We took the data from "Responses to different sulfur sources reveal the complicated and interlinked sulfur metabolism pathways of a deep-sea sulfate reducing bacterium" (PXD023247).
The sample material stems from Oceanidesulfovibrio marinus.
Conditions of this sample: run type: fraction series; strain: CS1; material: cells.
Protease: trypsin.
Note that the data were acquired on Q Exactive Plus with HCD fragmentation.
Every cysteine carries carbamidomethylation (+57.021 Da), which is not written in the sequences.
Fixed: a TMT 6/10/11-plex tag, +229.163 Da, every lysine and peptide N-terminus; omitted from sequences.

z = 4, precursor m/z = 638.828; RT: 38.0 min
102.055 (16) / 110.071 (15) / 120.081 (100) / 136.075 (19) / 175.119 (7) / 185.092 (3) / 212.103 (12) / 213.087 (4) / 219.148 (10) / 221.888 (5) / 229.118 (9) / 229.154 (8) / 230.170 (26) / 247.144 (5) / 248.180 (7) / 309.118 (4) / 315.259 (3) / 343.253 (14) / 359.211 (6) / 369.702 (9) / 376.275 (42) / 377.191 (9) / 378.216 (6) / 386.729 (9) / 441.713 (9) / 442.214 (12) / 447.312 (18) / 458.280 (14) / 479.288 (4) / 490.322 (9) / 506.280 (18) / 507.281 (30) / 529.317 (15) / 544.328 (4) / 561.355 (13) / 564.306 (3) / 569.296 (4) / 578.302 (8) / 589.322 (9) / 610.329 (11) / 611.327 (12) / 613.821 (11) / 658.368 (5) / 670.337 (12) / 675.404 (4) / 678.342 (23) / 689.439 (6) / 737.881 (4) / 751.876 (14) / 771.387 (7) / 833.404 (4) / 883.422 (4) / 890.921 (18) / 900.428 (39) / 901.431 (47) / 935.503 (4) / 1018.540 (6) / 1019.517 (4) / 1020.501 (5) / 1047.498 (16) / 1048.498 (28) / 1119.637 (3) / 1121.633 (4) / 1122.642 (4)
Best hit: LFPENTSHAEFYDPNNAK
Match probability: 99%
Mods: only the fixed ones
Calculated mass: 2551.2749 Da
Bond coverage: 13 of 17
Protein: 6-phosphofructokinase (DQK91_11620, A0A6P1ZFA1)
Position in protein: 55-72
Measured neutral mass: 2551.283 Da
Stretches of unproven order: P3-S7
Assignments: 102.055 -> E immonium, 110.071 -> H immonium, 120.081 -> F immonium, 136.075 -> Y immonium, 185.092 -> int(DP-CO), 212.103 -> int(PN), 213.087 -> int(DP), 230.170 -> cleaved tag, 315.259 -> a1, 343.253 -> b1, 376.275 -> y1, 378.216 -> y5-NH3²⁺, 386.729 -> y5²⁺, 447.312 -> y2, 490.322 -> b2, 544.328 -> y3-NH3, 561.355 -> y3, 569.296 -> b8-H2O²⁺, 578.302 -> b8²⁺, 613.821 -> b9²⁺, 658.368 -> y4-NH3, 675.404 -> y4, 678.342 -> b10²⁺, 751.876 -> b11²⁺, 833.404 -> b12²⁺, 890.921 -> b13²⁺, 1018.540 -> b7